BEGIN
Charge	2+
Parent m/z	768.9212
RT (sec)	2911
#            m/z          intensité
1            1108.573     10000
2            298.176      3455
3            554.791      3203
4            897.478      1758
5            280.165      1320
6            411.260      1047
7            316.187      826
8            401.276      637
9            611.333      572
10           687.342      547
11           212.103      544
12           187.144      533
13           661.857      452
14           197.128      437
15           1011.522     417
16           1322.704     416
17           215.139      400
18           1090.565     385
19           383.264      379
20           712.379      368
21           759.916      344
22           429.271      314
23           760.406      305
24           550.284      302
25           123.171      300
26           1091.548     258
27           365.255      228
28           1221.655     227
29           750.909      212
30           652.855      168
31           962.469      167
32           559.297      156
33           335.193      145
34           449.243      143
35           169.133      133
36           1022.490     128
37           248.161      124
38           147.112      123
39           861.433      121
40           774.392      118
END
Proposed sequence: LTTIPNPLHNTSTK (secure)
Modified residues: none; Monoisotopic mass: 1535.8308 Da; Precursor mass error: -1.9 ppm; Share of listed intensity explained: 90%; Backbone bonds with an ion: 11 of 13; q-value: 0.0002; Order not fixed by the main ion series: P7-L8, N10-T11
Peak annotations: 147.11 [y1], 187.14 [a2], 197.13 [b2-H2O], 212.10 [int PN], 215.14 [b2], 248.16 [y2], 298.18 [b3-H2O], 316.19 [b3], 335.19 [y3], 401.28 [a4], 411.26 [b4-H2O], 429.27 [b4], 449.24 [y8++], 550.28 [y5], 554.79 [y10++], 559.30 [int PNPLH], 611.33 [y11++], 652.86 [y12-H2O++], 661.86 [y12++], 687.34 [y6], 712.38 [y13++], 759.92 [precursor-H2O++], 760.41 [precursor-NH3++], 897.48 [y8], 1011.52 [y9], 1090.57 [y10-H2O], 1091.55 [y10-NH3], 1108.57 [y10], 1221.66 [y11], 1322.70 [y12]

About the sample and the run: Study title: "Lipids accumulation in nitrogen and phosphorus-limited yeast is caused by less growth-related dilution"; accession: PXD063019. Species in the dataset: Yarrowia lipolytica and Rhodotorula toruloides. Recorded for this sample: strain: IFO0880; material: cells; method: label-free data-dependent acquisition, Orbitrap Fusion Lumos. For digestion, trypsin was used. The spectra were recorded with HCD fragmentation.